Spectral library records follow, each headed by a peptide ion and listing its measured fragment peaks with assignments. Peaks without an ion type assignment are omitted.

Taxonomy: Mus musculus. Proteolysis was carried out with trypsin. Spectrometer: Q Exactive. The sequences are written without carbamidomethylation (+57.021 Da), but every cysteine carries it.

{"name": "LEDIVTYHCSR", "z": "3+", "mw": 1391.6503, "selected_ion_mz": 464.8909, "moz": [102.055,110.071,136.075,175.118,201.123,215.138,229.118,243.134,245.076,262.150,280.122,358.159,361.655,412.179,422.180,461.712,542.211,559.238,575.762,722.304,823.353,922.419], "y": [20,29,26,18,82,58,28,13,27,11,21,20,11,22,32,25,10,55,12,42,100,46], "ann": ["imm. E","imm. H","imm. Y","y1","internal VT","a2","internal DI","b2","internal ED","y2","y4++","b3","y5++","y6++","y3","y7++","y4-NH3","y4","y9++","y5","y6","y7"]}
Probability correct: 0.99

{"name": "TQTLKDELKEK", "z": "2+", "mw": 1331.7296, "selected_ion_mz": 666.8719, "moz": [129.103,147.113,230.113,258.146,276.157,313.149,331.160,517.339,761.408,889.497,1002.581,1103.617], "y": [100,32,85,52,28,29,45,22,50,51,40,65], "ann": ["y1-H2O","y1","b2","y2-H2O","y2","b3-H2O","b3","y4","y6","y7","y8","y9"]}
Probability correct: 0.99